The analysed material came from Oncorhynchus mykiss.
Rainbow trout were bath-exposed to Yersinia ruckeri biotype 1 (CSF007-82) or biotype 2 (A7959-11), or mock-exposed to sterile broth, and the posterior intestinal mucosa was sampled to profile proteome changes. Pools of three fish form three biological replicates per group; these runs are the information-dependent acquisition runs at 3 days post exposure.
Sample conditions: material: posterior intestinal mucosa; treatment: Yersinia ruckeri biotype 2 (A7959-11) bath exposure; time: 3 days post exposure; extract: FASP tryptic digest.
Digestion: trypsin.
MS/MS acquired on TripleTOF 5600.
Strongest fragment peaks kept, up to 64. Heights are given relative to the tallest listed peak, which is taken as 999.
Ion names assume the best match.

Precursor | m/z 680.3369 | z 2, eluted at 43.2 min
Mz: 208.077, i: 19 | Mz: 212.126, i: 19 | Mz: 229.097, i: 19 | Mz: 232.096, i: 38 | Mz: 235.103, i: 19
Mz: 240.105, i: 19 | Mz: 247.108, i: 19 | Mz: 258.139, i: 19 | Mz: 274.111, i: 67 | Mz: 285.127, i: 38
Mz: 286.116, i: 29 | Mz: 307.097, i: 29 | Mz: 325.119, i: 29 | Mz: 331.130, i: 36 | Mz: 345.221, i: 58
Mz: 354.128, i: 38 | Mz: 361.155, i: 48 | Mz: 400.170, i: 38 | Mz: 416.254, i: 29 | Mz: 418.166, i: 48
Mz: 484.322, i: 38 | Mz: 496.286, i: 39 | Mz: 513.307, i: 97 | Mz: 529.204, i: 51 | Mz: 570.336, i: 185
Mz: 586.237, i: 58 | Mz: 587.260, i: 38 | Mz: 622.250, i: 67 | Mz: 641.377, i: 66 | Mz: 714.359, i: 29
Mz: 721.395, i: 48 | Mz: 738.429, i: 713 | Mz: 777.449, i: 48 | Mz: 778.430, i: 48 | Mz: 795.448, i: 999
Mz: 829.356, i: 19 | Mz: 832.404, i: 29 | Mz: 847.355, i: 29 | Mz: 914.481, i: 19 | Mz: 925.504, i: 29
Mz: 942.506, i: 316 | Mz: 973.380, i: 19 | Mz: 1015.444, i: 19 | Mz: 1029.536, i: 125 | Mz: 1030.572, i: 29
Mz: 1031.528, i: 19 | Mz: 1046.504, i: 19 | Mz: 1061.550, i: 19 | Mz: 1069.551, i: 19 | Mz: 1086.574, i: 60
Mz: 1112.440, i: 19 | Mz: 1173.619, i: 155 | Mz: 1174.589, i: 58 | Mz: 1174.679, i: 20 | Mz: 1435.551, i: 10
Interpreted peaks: 345.221 [y(3) +GLR], 416.254 [y(4) +A], 513.307 [y(5) +P], 570.336 [y(6) +G], 641.377 [y(7) +A], 738.429 [y(8) +P], 795.448 [y(9) +G], 942.506 [y(10) +F], 1029.536 [y(11) +S], 1086.574 [y(12) +G], 1173.619 [y(13) +S], 331.130 [b(4)], 622.250 [b(7) +SFG], 847.355 [b(10) +PAG], 1015.444 [b(12) +PA], 496.286 [y(5)-NH3], 721.395 [y(8)-NH3], 778.430 [y(9)-NH3], 925.504 [y(10)-NH3], 1069.551 [y(12)-NH3], 829.356 [b(10)-H2O]
Possible sequences: {"GESGSFGPAGPAGLR": "99%"}
Chemical formula: C58H90N18O20
Monoisotopic mass: 1358.6579 Da
Error: +1.0 ppm
Bond coverage: 11 of 14
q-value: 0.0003
Order taken from the database: G1-E2, G13-R15